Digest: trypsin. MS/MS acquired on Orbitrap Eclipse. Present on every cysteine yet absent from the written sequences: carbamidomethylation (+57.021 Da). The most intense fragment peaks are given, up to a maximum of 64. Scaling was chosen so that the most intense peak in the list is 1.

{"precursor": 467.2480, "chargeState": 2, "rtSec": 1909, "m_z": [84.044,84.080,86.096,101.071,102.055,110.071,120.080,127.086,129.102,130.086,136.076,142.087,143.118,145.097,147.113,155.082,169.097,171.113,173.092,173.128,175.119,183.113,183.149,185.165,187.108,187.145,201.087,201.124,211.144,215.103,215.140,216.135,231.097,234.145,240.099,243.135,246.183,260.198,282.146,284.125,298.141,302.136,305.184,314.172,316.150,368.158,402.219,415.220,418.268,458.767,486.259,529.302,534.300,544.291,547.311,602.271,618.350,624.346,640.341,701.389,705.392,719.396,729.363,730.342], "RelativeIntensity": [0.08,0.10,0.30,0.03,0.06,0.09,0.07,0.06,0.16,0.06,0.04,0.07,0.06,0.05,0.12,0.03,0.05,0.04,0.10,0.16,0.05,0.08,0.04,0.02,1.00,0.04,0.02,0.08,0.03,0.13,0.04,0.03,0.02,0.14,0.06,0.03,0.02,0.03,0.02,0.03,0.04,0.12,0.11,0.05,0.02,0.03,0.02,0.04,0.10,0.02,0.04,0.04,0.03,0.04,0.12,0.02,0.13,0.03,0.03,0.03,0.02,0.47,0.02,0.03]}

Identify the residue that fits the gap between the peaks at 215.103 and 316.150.
Between the peaks lies a gap of 101.047, matching threonine (T), for which the residue mass is 101.048.

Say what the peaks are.
84.044: E-H2O immonium
84.080: K-NH3 immonium
86.096: L/I immonium
102.055: E immonium
129.102: y1-H2O
130.086: y1-NH3
145.097: TA-CO internal
147.113: y1
155.082: TA-H2O internal
173.092: TA internal
187.108: a2
201.087: AE internal
201.124: y4-NH3²⁺
215.103: b2
215.140: EL-CO internal
216.135: y2-H2O
234.145: y2
243.135: EL internal
284.125: TAE-H2O internal
298.141: b3-H2O
302.136: TAE internal
305.184: y3
314.172: AEL internal
316.150: b3
415.220: TAEL internal
418.268: y4
529.302: y5-H2O
547.311: y5
618.350: y6
701.389: y7-H2O
719.396: y7

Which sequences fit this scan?
1. DVTAELASK | firm